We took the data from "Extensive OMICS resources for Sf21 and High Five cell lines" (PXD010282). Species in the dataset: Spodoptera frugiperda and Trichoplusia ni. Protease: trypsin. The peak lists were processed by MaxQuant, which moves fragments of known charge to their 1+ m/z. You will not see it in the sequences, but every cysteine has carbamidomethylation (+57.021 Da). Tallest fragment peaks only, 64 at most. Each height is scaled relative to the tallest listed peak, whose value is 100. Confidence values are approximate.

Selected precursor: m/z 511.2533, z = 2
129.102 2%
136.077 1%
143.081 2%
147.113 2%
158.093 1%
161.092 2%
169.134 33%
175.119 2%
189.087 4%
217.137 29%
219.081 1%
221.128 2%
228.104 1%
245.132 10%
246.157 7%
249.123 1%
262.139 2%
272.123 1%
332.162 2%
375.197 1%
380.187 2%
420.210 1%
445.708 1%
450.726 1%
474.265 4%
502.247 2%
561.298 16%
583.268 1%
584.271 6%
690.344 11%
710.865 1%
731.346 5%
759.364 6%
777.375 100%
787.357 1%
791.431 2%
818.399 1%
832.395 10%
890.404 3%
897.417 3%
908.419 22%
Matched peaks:
175.119: y_1 +R
246.157: y_2 +A
375.197: y_3 +E
474.265: y_4 +V
561.298: y_5 +S
690.344: y_6 +E
777.375: y_7 +S
908.419: y_8 +M
245.132: b_2 +LM
332.162: b_3 +S
158.093: y_1-17
759.364: y_7-18
380.187: y_7-18^2
890.404: y_8-18
445.708: y_8-18^2
217.137: a_2
502.247: precursor-18^2
219.081: int. MS
Interpretation: LMSESVEAR
Posterior probability: 99%
Modifications: none
Formula: C41H72N12O16S
Theoretical neutral mass: 1020.4910 Da
Precursor mass error: +1.0 ppm
Intensity explained: 71%
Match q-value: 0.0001